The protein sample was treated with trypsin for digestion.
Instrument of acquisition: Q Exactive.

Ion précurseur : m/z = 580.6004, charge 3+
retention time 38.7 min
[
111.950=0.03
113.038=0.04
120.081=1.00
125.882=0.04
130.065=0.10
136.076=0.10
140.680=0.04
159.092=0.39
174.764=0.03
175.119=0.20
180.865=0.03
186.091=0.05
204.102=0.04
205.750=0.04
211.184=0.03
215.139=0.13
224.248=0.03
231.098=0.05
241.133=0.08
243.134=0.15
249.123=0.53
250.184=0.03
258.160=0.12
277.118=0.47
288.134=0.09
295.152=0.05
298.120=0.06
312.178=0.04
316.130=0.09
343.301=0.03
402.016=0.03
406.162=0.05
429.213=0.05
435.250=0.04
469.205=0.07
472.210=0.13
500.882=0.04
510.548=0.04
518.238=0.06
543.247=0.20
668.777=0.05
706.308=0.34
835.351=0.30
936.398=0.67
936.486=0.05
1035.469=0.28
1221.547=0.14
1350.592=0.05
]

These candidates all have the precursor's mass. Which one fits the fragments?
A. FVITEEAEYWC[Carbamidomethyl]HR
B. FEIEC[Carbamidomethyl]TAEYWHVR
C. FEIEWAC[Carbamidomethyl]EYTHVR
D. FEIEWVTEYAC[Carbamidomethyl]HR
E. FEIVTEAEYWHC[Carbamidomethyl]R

D

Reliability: firm
Assignments:
immonium F	120.08
y7	936.40
a2	249.12
b2	277.12
immonium W	159.09
y5	706.31
y6	835.35
y8	1035.47
y1	175.12
y4	543.25
internal-EI	243.13
y9	1221.55
internal-EI-CO	215.14
y3	472.21
immonium Y	136.08
internal-EW	316.13
internal-EW-CO	288.13
y8^2+	518.24
internal-EW-H2O	298.12
y2-NH3	295.15
internal-IEW	429.21
y10	1350.59
internal-TE	231.10
y2	312.18